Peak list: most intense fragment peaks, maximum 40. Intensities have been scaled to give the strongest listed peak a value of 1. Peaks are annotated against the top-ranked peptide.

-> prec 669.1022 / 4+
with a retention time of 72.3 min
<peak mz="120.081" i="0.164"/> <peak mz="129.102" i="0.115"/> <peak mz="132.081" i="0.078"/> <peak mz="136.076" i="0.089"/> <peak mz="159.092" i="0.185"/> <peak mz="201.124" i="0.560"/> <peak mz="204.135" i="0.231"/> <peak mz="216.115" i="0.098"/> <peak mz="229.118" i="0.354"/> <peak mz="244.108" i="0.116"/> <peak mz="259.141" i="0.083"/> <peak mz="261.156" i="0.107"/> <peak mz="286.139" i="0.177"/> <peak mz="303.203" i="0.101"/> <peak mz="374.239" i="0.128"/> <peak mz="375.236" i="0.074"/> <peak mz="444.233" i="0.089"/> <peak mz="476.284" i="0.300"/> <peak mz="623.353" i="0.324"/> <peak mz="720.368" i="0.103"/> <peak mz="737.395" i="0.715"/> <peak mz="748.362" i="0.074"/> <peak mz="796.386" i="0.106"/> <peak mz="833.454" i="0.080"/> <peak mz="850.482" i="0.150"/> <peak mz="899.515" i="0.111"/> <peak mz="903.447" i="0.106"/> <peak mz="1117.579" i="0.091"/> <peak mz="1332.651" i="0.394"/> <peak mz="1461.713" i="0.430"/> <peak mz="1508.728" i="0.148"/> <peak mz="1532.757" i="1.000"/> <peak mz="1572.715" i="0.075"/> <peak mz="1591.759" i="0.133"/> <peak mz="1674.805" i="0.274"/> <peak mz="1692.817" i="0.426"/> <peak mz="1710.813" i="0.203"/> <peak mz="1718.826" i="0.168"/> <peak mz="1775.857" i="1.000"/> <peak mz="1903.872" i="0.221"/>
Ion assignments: 120.081 (imm F), 136.076 (imm Y), 259.141 (y2-NH3), 375.236 (y3), 476.284 (y4), 623.353 (y5), 720.368 (y6-NH3), 737.395 (y6), 796.386 (b14-H2O 2+), 833.454 (y7-NH3), 850.482 (y7), 1508.728 (b13), 1591.759 (b14-H2O), 1692.817 (b15-H2O)
Peptide call: LANPHYKPEMQAQTTLINFTVTR, 90%
Elemental formula: C119H189N33O35S; Theoretical neutral mass: 2672.3745 Da; Mass error: +2.0 ppm; Order not fixed by the main ion series: L1-Q13, T14-L16, V21-R23

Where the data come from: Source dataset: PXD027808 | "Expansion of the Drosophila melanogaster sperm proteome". The origin of the sample is Drosophila melanogaster. The sample: strain: w1118; material: sperm from seminal vesicles; time: 7 days old; medium: cornmeal medium. Proteolytic enzyme: trypsin. For these measurements the instrument was Q Exactive.